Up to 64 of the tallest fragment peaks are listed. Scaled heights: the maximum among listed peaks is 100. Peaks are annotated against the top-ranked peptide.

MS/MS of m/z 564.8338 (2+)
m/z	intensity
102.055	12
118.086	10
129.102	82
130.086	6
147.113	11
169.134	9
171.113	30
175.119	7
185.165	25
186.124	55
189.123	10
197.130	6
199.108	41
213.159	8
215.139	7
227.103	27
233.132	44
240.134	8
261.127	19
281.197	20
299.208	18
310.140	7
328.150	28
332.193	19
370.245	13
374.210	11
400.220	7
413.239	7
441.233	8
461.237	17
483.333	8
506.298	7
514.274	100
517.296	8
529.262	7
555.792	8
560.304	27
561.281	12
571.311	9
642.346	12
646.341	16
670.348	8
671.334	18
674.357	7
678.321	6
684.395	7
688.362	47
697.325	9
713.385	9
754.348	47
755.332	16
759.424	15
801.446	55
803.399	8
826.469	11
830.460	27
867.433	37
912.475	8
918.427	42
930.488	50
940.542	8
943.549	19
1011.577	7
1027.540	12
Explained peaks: immonium E = 102.055 | y1 = 118.086 | y2-H2O = 171.113 | b2 = 186.124 | y2 = 189.123 | b3-H2O = 281.197 | b3 = 299.208 | b4 = 370.245 | b5 = 483.333 | b10 2+ = 506.298 | y5 = 517.296 | y6 = 646.341 | y7 = 759.424 | y8 = 830.460 | b9 = 940.542 | y9 = 943.549 | b10 = 1011.577
Sequence: GKLAIEKEAAV (0.99)
Modified residues: none
Error: -1.7 ppm
Explained intensity: 22%
Bond coverage: 7 of 10
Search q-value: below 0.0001
Residues the ladder does not order: G1-K2, K7-A9
Looks chimeric with: M[+15.9949]IIGGGSAYSR, charge 2, m/z 564.28; its peaks: y1 = 175.119 | b2 = 261.127 | b3 = 374.210 | y7 = 697.325 | y8 = 754.348 | y9 = 867.433

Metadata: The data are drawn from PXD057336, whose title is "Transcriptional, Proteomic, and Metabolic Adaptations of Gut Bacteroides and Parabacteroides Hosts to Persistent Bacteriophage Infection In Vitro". The protease here was trypsin. Mass spectrometer: Orbitrap Exploris 480. Fragmentation method: HCD.